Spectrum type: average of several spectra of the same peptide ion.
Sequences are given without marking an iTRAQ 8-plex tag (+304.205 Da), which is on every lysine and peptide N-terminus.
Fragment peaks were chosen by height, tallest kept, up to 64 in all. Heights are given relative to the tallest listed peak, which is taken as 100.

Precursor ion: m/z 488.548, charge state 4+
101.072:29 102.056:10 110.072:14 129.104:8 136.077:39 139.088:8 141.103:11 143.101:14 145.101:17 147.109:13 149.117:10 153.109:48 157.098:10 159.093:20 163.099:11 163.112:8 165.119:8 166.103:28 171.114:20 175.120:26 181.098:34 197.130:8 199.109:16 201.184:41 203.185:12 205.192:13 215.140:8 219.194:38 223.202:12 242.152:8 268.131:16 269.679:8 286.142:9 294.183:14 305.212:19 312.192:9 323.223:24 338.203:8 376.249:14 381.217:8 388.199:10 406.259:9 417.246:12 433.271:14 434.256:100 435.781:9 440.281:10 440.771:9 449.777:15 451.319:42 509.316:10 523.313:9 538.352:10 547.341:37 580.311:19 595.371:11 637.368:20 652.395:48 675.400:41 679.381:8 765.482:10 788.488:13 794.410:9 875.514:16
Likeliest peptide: EIQLSPTLIGGSK, probability 0.99
Elemental formula: C73[13C]14H151N21[15N]2O26
Calculated monoisotopic mass: 1950.1611 Da
Protein: Phosphomethylpyrimidine synthase (thiC, P30136)
Location: 48-60
Labelled peaks: {"451.319": "y1 +K", "538.352": "y2 +S", "269.679": "y2²⁺", "595.371": "y3 +G", "652.395": "y4 +G", "765.482": "y5 +I", "434.256": "b1 +E", "547.341": "b2 +I", "675.400": "b3 +Q", "788.488": "b4 +L", "875.514": "b5 +S", "406.259": "a1", "268.131": "int(SPT-H2O)", "286.142": "int(SPT)", "294.183": "int(PTL-H2O)", "312.192": "int(PTL)", "101.072": "immonium Q", "102.056": "immonium E", "305.212": "intact tag"}

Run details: The specimen is from Escherichia coli. Fragmentation | HCD.